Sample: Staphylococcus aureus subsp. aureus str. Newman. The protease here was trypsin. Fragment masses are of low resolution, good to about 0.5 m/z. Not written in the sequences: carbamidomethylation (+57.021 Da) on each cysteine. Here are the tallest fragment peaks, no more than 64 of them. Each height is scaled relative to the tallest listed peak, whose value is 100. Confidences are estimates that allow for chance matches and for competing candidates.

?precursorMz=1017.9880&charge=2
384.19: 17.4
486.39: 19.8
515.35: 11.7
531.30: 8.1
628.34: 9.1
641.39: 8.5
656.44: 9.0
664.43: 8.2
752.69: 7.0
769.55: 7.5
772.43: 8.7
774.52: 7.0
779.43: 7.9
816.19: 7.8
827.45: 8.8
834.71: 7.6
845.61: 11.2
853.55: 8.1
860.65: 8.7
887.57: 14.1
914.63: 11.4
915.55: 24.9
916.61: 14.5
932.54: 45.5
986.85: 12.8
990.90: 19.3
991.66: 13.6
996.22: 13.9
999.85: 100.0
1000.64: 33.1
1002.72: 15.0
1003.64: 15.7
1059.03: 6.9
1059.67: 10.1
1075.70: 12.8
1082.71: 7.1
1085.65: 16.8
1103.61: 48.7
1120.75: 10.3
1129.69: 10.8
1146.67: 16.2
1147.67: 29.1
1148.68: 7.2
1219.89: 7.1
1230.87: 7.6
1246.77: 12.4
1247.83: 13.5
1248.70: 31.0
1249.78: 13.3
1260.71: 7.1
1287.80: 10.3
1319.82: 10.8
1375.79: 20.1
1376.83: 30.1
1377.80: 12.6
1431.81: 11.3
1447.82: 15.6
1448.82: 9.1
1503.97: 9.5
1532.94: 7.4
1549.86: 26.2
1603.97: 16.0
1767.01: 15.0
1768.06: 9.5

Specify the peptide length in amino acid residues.
The peptide has 19 residues.

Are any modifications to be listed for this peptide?
Yes, the peptide has a heavy SILAC label on R2 and a heavy SILAC label on K19.

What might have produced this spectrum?
FR[+10.0083]GDGLCVSTPSGSTAYNK[+8.0142]
Estimated confidence: 99%

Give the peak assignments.
mz,ion
486.39,b4
515.35,a5
656.44,b6
887.57,a8
914.63,y9-H2O
915.55,b8
916.61,b8 M+1
932.54,y9
1002.72,b9
1085.65,b10-H2O
1103.61,b10
1120.75,y11
1219.89,y12
1287.80,b12
1431.81,b14
1549.86,y15
1603.97,b16
1767.01,b17
1768.06,b17 M+1